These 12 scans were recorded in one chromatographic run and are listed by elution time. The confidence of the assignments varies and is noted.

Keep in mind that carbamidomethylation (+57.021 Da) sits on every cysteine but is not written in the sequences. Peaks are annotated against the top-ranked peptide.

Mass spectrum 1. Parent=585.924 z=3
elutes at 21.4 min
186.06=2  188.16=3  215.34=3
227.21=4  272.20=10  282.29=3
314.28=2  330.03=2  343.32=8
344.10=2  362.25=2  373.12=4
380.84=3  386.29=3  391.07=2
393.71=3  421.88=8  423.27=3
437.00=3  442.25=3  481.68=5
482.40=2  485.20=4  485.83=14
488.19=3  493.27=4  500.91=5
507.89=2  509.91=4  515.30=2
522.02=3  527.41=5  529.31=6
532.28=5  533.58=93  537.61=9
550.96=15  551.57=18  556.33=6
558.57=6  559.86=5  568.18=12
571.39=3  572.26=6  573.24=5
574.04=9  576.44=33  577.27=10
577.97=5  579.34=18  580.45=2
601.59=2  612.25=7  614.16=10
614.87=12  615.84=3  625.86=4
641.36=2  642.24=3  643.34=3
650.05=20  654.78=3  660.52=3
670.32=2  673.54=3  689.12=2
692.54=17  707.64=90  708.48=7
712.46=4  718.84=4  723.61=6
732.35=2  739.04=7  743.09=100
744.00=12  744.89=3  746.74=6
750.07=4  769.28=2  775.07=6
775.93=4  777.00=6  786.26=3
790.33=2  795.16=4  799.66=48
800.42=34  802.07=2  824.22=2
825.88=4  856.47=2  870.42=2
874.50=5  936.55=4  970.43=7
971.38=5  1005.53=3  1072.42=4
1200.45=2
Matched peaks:
- b3, 272.20
- b4, 343.32
- y3, 373.12
- y4, 488.19
- b6, 529.31
- y14^3+, 533.58
- y10^2+, 614.16
- y11^2+, 650.05
- b13^2+, 692.54
- y12^2+, 707.64
- y13^2+, 743.09
- y14^2+, 799.66
- y7, 870.42
Best candidate: SALAN(deam)AENNHNMDPEK
Probability: 0.50
Close rivals: SALANAENN(deam)HNMDPEK [0.30]; SALANAENNHN(deam)MDPEK [0.10]

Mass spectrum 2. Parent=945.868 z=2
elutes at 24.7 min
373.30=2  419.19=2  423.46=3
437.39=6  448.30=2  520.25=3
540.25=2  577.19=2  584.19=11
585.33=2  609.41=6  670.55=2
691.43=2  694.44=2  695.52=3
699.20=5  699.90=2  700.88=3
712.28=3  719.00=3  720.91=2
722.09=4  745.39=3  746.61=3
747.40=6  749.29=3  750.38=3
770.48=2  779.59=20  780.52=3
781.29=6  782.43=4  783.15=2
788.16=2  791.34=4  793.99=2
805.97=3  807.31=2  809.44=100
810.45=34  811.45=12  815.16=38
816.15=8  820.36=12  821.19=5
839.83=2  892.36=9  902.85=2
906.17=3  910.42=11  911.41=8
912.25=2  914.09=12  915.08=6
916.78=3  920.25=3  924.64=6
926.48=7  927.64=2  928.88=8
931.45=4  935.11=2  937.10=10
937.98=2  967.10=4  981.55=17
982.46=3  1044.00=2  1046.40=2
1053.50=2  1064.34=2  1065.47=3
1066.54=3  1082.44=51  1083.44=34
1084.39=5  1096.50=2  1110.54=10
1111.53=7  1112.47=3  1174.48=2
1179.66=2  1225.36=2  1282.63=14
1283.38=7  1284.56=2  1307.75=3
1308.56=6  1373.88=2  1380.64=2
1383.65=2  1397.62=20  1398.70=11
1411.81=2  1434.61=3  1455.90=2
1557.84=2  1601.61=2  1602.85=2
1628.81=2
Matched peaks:
- y3, 437.39
- y4, 584.19
- y4 iso1, 585.33
- b5, 609.41
- y6-H2O, 694.44
- y6, 712.28
- y14^2+, 779.59
- b7, 781.29
- b7 iso1, 782.43
- y7-H2O, 791.34
- y7, 809.44
- y7 iso1, 810.45
- y15^2+, 815.16
- b8-H2O, 892.36
- b8, 910.42
- b8 iso1, 911.41
- precursor-H2O^2+, 937.10
- y9, 981.55
- y9 iso1, 982.46
- b10-NH3, 1065.47
- b10, 1082.44
- b10 iso1, 1083.44
- y10, 1110.54
- y10 iso1, 1111.53
- y12, 1282.63
- y13-NH3, 1380.64
- y13, 1397.62
- y13 iso1, 1398.70
- b15, 1601.61
Best candidate: YVACN(deam)GDEGDPGAFM(ox)DR
Probability: 0.99
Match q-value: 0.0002

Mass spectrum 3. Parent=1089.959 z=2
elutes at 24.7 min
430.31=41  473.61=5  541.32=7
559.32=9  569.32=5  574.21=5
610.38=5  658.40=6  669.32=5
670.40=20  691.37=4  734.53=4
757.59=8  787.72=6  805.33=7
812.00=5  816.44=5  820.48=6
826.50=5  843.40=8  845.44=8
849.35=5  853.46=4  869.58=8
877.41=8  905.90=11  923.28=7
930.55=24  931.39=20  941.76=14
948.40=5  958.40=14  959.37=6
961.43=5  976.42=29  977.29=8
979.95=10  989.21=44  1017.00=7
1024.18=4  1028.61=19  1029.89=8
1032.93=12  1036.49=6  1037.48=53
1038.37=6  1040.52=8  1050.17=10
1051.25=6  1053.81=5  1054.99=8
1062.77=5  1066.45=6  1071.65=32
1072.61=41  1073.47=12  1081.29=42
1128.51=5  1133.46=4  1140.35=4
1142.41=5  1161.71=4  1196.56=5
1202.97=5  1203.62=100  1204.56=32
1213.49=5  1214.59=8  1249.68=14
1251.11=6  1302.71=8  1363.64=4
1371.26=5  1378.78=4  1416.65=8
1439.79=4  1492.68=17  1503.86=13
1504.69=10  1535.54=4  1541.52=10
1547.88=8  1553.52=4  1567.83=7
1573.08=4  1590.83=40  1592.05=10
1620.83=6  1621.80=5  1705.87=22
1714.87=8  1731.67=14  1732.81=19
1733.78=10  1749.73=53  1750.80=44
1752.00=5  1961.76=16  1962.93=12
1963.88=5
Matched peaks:
- y4, 430.31
- y5-H2O, 541.32
- y5, 559.32
- b7-H2O, 658.40
- y6-H2O, 669.32
- y6-NH3, 670.40
- y7, 816.44
- a9, 849.35
- y15^2+, 853.46
- b9, 877.41
- y8, 930.55
- b10-H2O, 958.40
- b10, 976.42
- b10 iso1, 977.29
- y18^2+, 989.21
- b11-H2O, 1071.65
- b11-NH3 or y9-H2O, 1072.61
- precursor-H2O^2+, 1081.29
- y10, 1203.62
- y10 iso1, 1204.56
- b12, 1249.68
- y11, 1302.71
- b13, 1363.64
- y12, 1416.65
- b14, 1492.68
- y13, 1503.86
- y13 iso1, 1504.69
- y14, 1590.83
- b15, 1620.83
- b15 iso1, 1621.80
- y15, 1705.87
- b16-NH3, 1732.81
- b16-NH3 iso1, 1733.78
- b16, 1749.73
- b16 iso1, 1750.80
- b18, 1961.76
- b18 iso1, 1962.93
Best candidate: DSN(deam)GVDSSNVLCNEQEPDAK
Probability: 0.98
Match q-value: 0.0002

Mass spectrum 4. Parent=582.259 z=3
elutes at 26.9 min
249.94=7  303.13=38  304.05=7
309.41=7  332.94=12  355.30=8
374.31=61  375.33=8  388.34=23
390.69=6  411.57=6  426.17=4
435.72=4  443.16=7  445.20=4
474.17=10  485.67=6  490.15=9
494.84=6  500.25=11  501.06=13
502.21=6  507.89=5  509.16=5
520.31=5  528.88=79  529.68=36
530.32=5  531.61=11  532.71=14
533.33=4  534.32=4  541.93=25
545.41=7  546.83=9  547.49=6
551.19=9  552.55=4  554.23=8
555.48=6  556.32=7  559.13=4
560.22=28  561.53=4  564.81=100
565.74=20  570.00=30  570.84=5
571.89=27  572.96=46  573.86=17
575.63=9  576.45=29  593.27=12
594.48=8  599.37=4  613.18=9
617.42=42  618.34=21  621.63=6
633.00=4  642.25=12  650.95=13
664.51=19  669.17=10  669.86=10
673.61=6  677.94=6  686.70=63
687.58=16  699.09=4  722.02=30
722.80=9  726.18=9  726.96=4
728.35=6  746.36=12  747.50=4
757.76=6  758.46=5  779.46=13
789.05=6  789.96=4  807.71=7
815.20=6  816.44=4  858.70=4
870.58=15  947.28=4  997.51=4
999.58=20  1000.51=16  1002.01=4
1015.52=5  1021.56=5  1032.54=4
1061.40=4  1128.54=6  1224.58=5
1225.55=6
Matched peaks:
- y3, 303.13
- y4, 374.31
- y4 iso1, 375.33
- y5, 445.20
- y10^2+, 494.84
- b8^2+, 500.25
- y11^2+, 552.55
- y6, 560.22
- b9^2+, 564.81
- precursor-H2O^3+, 576.45
- b10^2+, 593.27
- y7, 617.42
- y7 iso1, 618.34
- b11^2+, 650.95
- b12^2+, 686.70
- b13^2+, 722.02
- y8, 746.36
- y8 iso1, 747.50
- b7, 870.58
- b8, 999.58
- b8 iso1, 1000.51
- b9, 1128.54
Best candidate: MEMHIDIEEGN(deam)AAGAR
Probability: 0.99
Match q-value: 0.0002

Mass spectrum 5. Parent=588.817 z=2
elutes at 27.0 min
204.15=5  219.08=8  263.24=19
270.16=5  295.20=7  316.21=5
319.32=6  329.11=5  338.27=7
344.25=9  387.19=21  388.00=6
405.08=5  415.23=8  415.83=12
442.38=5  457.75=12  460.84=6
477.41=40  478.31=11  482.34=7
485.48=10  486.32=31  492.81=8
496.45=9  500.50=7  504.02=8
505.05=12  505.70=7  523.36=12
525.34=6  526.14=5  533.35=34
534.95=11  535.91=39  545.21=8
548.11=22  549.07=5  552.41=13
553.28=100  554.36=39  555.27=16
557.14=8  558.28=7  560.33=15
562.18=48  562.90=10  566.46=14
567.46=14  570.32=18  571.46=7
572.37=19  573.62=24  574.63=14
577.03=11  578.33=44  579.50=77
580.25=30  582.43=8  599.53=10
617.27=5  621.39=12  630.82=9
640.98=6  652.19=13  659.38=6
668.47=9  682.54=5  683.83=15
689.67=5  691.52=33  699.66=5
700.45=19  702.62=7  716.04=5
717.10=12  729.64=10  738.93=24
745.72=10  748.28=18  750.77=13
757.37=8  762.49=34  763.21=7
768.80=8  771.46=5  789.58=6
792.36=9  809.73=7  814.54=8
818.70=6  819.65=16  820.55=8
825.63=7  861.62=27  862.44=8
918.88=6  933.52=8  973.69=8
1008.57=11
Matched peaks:
- y2, 204.15
- b3, 316.21
- y3, 319.32
- b4, 415.23
- y5, 477.41
- y5 iso1, 478.31
- b5, 486.32
- y10^2+, 505.05
- y11^2+, 553.28
- y6-H2O, 560.33
- y6, 578.33
- precursor-H2O^2+, 579.50
- b6, 599.53
- b7-H2O, 682.54
- y7, 691.52
- b7, 700.45
- y8, 762.49
- y9, 861.62
- y9 iso1, 862.44
- b10, 973.69
- y10, 1008.57
Best candidate: APFVAITGTN(deam)GK
Probability: 0.98
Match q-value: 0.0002

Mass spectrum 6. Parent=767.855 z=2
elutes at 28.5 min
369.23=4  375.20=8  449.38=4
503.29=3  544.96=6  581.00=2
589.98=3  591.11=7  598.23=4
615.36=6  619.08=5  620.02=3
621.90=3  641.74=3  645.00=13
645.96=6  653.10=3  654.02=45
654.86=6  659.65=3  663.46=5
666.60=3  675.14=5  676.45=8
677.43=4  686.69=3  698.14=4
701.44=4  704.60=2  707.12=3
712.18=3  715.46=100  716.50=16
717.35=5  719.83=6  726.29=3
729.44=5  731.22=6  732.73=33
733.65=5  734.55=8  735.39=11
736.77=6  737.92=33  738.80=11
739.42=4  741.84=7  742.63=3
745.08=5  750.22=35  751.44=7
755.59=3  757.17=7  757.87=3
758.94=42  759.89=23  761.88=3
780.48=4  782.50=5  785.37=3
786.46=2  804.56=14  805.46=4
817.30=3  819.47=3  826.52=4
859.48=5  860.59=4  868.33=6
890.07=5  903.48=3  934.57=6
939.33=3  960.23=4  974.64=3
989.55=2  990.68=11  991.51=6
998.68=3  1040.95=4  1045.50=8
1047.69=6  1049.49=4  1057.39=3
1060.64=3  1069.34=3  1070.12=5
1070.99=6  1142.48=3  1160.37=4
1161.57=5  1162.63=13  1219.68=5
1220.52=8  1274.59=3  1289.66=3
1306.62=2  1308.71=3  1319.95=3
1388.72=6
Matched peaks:
- y3, 375.20
- y12-H2O^2+, 645.00
- y12^2+, 654.02
- y6, 676.45
- y6 iso1, 677.43
- precursor-H2O^2+, 758.94
- y7, 804.56
- y7 iso1, 805.46
- b8, 859.48
- y8, 990.68
- y8 iso1, 991.51
- y9, 1047.69
- b11-H2O, 1142.48
- y10, 1162.63
- y11, 1219.68
- y12, 1306.62
- b13, 1388.72
Best candidate: DLSGN(deam)GWQDSVEVK
Probability: 0.98
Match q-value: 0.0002

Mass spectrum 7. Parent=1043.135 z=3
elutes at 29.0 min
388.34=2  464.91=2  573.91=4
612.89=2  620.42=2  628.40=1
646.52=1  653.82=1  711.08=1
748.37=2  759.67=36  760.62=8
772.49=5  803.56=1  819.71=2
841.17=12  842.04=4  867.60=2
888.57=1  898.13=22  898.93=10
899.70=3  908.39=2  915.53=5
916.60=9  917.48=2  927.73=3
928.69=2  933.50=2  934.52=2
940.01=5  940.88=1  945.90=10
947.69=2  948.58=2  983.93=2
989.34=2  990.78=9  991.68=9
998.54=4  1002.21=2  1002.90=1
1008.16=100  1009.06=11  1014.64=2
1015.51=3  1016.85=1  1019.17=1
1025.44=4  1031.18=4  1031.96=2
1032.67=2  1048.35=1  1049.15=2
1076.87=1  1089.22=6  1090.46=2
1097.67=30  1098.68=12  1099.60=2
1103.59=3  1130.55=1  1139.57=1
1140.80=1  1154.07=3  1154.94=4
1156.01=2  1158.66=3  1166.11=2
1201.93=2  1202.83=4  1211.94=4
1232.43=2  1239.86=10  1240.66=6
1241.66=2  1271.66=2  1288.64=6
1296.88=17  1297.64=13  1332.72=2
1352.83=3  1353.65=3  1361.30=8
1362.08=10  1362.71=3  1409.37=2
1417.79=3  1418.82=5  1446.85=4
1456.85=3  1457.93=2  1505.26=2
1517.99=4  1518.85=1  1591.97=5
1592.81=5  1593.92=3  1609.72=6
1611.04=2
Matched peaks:
- y8^2+, 464.91
- y13^2+, 759.67
- y6, 772.49
- y14^2+, 841.17
- y15^2+, 898.13
- b8-NH3, 916.60
- b8-NH3 iso1, 917.48
- y25^3+, 945.90
- y16^2+, 947.69
- y17^2+ or b17^2+, 990.78
- b9-NH3, 1015.51
- y19^2+, 1097.67
- y20^2+, 1154.07
- y22^2+, 1239.86
- y23^2+, 1296.88
- y24^2+, 1361.30
- y25^2+, 1417.79
- b13, 1446.85
- b14, 1609.72
Best candidate: EYLENGNIVNSVNYPNCSMGVCNSVHR as its M+1 isotope
Probability: 0.98
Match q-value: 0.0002

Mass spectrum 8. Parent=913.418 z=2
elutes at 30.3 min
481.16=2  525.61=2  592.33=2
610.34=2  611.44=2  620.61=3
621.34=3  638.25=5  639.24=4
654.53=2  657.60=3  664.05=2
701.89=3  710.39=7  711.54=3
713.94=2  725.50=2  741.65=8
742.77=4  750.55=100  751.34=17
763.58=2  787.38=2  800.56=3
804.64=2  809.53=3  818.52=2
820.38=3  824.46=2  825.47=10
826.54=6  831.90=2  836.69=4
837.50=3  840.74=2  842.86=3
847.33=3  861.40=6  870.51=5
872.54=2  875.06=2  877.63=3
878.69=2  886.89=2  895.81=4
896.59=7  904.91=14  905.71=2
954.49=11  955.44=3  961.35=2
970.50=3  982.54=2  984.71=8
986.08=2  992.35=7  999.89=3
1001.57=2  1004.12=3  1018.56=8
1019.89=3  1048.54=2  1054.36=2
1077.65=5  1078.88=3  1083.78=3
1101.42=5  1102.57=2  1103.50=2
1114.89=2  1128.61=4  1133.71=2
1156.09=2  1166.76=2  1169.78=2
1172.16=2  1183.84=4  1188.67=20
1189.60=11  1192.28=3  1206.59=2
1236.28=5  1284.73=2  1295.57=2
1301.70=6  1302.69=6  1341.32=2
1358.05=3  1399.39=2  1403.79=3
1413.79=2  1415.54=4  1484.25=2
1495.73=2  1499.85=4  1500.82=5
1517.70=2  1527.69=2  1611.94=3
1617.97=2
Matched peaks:
- y12^2+, 701.89
- y6, 710.39
- y6 iso1, 711.54
- y13-H2O^2+, 741.65
- y13^2+, 750.55
- y7, 825.47
- y7 iso1, 826.54
- y8, 954.49
- y8 iso1, 955.44
- b8, 1001.57
- y10, 1188.67
- y10 iso1, 1189.60
Best candidate: YYPTLSFEN(deam)GQNTYK
Probability: 0.75
Close rivals: YYPTLSFENGQN(deam)TYK [0.20]; YYPTLSFENGQ(deam)NTYK [0.05]

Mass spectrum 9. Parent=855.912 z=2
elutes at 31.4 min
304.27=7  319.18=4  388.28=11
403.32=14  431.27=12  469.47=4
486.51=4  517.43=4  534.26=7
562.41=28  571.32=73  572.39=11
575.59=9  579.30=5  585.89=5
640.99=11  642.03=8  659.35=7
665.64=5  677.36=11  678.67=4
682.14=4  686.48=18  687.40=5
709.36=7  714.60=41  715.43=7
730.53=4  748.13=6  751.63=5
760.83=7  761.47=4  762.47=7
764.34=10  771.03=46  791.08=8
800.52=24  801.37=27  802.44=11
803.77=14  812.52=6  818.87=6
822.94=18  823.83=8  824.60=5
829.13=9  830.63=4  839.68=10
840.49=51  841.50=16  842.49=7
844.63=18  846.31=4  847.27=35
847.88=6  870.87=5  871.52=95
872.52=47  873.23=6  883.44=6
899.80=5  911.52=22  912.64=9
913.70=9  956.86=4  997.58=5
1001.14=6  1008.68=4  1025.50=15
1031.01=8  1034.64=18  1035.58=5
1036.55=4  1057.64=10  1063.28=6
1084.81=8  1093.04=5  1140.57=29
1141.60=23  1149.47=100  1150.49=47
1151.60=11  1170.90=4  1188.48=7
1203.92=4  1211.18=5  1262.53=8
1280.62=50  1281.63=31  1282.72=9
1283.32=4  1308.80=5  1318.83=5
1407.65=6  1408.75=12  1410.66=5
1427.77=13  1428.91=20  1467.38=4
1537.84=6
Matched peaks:
- y2, 304.27
- y3, 403.32
- b4, 431.27
- b5, 562.41
- y5, 571.32
- y5 iso1, 572.39
- y10^2+, 575.59
- y11^2+, 640.99
- b6-H2O, 659.35
- b6, 677.36
- y6, 686.48
- y6 iso1, 687.40
- y12^2+, 714.60
- y13^2+, 771.03
- y7, 800.52
- a7, 812.52
- b7, 840.49
- b7 iso1, 841.50
- precursor-H2O^2+, 847.27
- y8, 871.52
- y8 iso1, 872.52
- b8, 911.52
- b8 iso1, 912.64
- a9, 997.58
- b9, 1025.50
- y9, 1034.64
- y9 iso1, 1035.58
- b10, 1140.57
- b10 iso1, 1141.60
- y10, 1149.47
- y10 iso1, 1150.49
- y11, 1280.62
- y11 iso1, 1281.63
- b12, 1308.80
- b13, 1407.65
- y12-NH3, 1410.66
- y12, 1427.77
Best candidate: AVLFMN(deam)YANDPAVER
Probability: 0.99
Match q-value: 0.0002

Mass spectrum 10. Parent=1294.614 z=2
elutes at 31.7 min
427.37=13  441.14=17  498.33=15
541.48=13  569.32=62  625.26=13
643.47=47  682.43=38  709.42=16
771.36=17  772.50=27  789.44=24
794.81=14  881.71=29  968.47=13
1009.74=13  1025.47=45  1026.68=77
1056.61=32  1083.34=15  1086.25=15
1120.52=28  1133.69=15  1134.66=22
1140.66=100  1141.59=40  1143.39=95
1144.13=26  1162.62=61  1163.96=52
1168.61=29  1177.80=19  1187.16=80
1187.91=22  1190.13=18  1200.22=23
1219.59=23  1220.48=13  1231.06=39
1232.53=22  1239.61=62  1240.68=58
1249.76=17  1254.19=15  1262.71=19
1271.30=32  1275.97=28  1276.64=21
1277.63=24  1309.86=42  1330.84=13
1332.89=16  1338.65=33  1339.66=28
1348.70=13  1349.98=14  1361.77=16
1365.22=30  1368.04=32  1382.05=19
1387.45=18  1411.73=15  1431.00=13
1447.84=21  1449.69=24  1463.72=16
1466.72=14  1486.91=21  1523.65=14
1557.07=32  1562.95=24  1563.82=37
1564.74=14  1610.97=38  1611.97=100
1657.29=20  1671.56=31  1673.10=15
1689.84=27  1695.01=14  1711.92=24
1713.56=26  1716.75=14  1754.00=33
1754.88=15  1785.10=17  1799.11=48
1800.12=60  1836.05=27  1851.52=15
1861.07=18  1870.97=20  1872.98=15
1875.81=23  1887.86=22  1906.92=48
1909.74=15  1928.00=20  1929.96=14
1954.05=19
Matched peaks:
- y3, 498.33
- y4, 569.32
- b6-NH3, 643.47
- y5, 682.43
- b7-H2O, 771.36
- b7-NH3, 772.50
- b7, 789.44
- y7, 881.71
- y8, 968.47
- y9, 1025.47
- y10, 1140.66
- y10 iso1, 1141.59
- y21^2+, 1143.39
- b12-NH3, 1232.53
- y11, 1239.61
- y11 iso1, 1240.68
- b12, 1249.76
- b13-H2O, 1330.84
- y12, 1338.65
- y12 iso1, 1339.66
- b13, 1348.70
- b14, 1447.84
- y13-NH3, 1449.69
- y13, 1466.72
- b15, 1562.95
- y15, 1610.97
- b17-NH3, 1689.84
- y16, 1711.92
- y17, 1799.11
- y17 iso1, 1800.12
- b19-H2O, 1887.86
- y18, 1928.00
Best candidate: TNSPFLESTGSQVVDGSQALAYCR as its M+1 isotope
Probability: 0.99
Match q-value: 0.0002

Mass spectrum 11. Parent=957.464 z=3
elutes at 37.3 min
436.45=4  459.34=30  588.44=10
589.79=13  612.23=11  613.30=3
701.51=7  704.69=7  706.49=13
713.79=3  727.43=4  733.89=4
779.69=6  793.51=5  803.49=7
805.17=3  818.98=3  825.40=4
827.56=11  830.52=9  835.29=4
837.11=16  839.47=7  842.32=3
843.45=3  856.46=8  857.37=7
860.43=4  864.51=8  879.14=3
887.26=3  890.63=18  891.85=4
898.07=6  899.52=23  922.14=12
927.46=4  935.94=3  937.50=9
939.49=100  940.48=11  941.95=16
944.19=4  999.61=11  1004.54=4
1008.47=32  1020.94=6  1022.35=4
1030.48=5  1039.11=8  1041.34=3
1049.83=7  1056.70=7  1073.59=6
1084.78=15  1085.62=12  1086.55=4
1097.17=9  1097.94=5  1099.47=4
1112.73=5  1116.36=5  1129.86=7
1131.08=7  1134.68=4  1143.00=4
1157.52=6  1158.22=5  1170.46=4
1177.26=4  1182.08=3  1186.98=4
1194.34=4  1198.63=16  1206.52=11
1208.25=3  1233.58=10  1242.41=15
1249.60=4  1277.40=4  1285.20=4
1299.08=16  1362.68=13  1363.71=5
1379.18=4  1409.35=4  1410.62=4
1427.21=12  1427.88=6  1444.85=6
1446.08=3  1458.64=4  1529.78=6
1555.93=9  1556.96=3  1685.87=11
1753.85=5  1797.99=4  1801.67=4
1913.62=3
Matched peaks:
- y4, 459.34
- y5, 588.44
- b5, 612.23
- b5 iso1, 613.30
- y6, 701.51
- b6, 727.43
- y13^2+, 779.69
- y7, 830.52
- y14^2+, 837.11
- b7-NH3, 839.47
- b7, 856.46
- b15-H2O^2+, 890.63
- b15^2+, 899.52
- b8-H2O, 937.50
- y17^2+, 1008.47
- y9, 1073.59
- y20^2+, 1194.34
- b10, 1198.63
- b20^2+, 1206.52
- b21^2+, 1242.41
- b22^2+, 1299.08
- b23^2+, 1362.68
- y23^2+, 1379.18
- y12, 1444.85
- b13, 1555.93
- b13 iso1, 1556.96
- b15, 1797.99
Best candidate: IQEIQDEVN(deam)QDIEELNEELEALQK
Probability: 0.50
Close rivals: IQEIQDEVNQ(deam)DIEELNEELEALQK [0.45]

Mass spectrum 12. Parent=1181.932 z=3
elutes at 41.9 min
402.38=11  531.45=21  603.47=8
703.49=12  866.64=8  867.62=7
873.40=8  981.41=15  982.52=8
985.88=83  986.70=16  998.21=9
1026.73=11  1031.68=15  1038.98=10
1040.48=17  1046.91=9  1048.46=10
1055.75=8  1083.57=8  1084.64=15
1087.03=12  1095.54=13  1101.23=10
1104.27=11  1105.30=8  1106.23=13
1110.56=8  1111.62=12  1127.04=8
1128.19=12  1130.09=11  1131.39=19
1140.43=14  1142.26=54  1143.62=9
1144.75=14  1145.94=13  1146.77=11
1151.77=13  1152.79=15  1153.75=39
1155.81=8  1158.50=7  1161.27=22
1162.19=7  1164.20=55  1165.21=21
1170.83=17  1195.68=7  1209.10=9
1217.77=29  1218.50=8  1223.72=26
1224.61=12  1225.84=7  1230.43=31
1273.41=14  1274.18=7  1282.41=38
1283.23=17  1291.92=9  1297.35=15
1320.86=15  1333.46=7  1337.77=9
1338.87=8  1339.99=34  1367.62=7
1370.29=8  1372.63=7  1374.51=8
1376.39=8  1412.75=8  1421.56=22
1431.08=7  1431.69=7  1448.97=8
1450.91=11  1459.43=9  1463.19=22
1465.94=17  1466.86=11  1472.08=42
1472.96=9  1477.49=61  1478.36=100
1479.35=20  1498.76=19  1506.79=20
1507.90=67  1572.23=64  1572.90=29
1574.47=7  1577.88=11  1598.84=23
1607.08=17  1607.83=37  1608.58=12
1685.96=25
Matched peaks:
- y4, 402.38
- y5, 531.45
- y7, 703.49
- y8, 866.64
- y9, 981.41
- y9 iso1, 982.52
- b20-H2O^2+, 1031.68
- b20^2+, 1040.48
- y19^2+, 1046.91
- y10, 1110.56
- y21^2+, 1153.75
- b22^2+, 1161.27
- b23^2+, 1217.77
- y11, 1223.72
- y11 iso1, 1224.61
- b24^2+, 1282.41
- b25^2+, 1339.99
- b26^2+, 1421.56
- b27^2+, 1472.08
- b29^2+, 1572.23
- y14, 1577.88
Best candidate: VLDDHGLSASQ(deam)LTISDEALLQIIEDYTAEAGVR
Probability: 0.45
Close rivals: VLDDHGLSASQLTISDEALLQIIEDYTAEAGVR as its M+1 isotope [0.15]; VLDDHGLSASQLTISDEALLQ(deam)IIEDYTAEAGVR [0.15]

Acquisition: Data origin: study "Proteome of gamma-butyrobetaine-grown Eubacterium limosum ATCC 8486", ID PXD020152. The sample analysed here came from Eubacterium limosum. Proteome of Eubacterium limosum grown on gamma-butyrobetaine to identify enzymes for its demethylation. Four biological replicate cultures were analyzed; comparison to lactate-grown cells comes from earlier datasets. The sample: strain: ATCC 8486; genome: CP019962.1; material: cells; treatment: gamma-butyrobetaine as growth substrate; dose: 50 mM; medium: defined anaerobic low salt medium. Proteins were subjected to digestion with trypsin. MS used: Orbitrap Fusion. Fragment tolerance: 0.5 m/z.